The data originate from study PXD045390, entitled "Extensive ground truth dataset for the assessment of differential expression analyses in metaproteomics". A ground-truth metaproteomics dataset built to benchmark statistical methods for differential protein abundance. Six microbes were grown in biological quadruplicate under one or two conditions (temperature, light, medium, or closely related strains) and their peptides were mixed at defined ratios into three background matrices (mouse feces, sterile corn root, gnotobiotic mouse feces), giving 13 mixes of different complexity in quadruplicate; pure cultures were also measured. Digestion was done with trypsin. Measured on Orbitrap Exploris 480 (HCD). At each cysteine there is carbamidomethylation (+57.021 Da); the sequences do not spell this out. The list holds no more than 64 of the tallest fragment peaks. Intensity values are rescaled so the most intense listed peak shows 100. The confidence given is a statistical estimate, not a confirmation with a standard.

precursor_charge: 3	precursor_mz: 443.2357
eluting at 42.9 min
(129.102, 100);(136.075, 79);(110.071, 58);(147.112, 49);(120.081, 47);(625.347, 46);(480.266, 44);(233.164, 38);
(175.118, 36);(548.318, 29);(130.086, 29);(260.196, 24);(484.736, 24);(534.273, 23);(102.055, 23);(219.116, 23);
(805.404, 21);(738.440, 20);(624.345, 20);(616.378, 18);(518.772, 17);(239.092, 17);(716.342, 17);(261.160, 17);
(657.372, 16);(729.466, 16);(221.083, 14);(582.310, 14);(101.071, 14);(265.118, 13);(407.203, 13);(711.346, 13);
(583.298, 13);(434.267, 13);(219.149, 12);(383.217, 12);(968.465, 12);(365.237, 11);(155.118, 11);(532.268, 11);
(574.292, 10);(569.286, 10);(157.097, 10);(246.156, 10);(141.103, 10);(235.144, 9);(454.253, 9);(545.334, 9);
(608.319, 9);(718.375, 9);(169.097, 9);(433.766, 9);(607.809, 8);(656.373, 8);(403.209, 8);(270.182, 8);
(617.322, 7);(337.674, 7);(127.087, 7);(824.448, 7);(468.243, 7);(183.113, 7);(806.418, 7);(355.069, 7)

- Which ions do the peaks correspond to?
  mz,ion
175.118,y1
383.217,y3
480.266,y4
617.322,y5
718.375,y6
805.404,y7
403.209,y7++
968.465,y8
484.736,y8++
534.273,y9++
607.809,y10++
261.160,b2
233.164,a2
407.203,THPA internal
110.071,imm. H
120.081,imm. F
136.075,imm. Y

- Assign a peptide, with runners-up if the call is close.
  1) IFVYSTHPAHR [99%]